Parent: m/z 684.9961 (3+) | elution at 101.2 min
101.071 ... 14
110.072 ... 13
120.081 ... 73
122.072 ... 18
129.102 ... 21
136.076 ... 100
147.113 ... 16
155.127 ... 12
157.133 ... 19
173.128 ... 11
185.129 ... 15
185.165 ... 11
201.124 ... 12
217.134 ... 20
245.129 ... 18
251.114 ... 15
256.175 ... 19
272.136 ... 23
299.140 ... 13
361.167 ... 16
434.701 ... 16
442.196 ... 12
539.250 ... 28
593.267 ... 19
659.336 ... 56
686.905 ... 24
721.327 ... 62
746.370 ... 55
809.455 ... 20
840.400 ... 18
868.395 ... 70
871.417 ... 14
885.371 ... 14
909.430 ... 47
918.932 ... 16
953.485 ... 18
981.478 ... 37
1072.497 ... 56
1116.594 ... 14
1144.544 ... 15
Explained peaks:
101.071 imm Q
120.081 imm F
129.102 y1-H2O
136.076 imm Y
147.113 y1
201.124 y2-NH3
272.136 b2
361.167 b6^2
434.701 b7^2
442.196 internal-PENT
593.267 b5
659.336 y6
721.327 b6
746.370 y7
840.400 a7
868.395 b7
909.430 y8
953.485 a8
981.478 b8
1072.497 y9
1144.544 b9
Assignment: RN[Deamidated]TGYQFIYYSPENTAK
ID confidence: confident, 99%
Next best: n/a
Chemical formula: C93H133N23O30
Error: +3.7 ppm
Cleavages seen: 9 of 16
Protein: Inositol polyphosphate 4-phosphatase type II (INPP4B, O15327)
Protein positions: 393-409

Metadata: Sample source (organism): Homo sapiens. Sample conditions: material: prostate tissue, FFPE radical prostatectomy; extract: whole cell protein extract, FASP digest; method: super-SILAC spike-in, SAX fractionation, Q Exactive. Digestion protease: trypsin. Fragmentation was carried out by HCD.